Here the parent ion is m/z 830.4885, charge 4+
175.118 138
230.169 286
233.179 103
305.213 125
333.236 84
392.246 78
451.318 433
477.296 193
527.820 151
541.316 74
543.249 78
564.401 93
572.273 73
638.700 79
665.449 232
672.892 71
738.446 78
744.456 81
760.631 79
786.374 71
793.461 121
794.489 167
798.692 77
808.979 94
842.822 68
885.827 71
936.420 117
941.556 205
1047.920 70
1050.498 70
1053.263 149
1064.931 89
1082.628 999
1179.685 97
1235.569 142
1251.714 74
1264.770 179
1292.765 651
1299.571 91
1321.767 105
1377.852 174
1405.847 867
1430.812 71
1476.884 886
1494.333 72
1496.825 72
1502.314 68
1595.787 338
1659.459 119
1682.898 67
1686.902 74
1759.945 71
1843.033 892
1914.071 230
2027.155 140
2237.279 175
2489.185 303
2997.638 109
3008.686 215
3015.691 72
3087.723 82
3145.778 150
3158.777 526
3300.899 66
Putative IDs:
1. (+304.21)-SK(+304.21)EEPLLAPEENK(+304.21)FETLK(+304.21): 99%
Monoisotopic mass: 3317.9229 Da; Precursor error: +0.6 ppm; Matched intensity: 60%; Bonds covered: 14 of 17; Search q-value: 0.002; From protein: Protein phosphatase 1 regulatory subunit 3A (Ppp1r3a, Q99MR9); Position in protein: 263-280; Protein's organism: Mus musculus; Residues the ladder does not order: K2-E3, P9-E10, N12-K13
Ions assigned: 305.213 [whole tag], 392.246 [b(1)], 451.318 [y(1)], 477.296 [b(3)++], 564.401 [y(2)], 638.700 [y(11)+++], 665.449 [y(3)], 744.456 [y(7)++], 793.461 [b(13)+++], 794.489 [y(4)], 808.979 [y(8)++], 941.556 [y(5)], 1082.628 [b(4)], 1179.685 [b(5)], 1264.770 [a(6)], 1292.765 [b(6)], 1377.852 [a(7)], 1405.847 [b(7)], 1476.884 [b(8)], 1843.033 [y(10)], 1914.071 [y(11)], 2027.155 [y(12)], 2237.279 [y(14)]

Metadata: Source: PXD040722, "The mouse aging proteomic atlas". Species: Mus musculus. The sample: strain: C57BL/6J; genotype: wild type; mixed in run: ages 6, 15, 24 and 30 months. enzyme=trypsin. Tandem mass spectra were obtained on Orbitrap Fusion Lumos.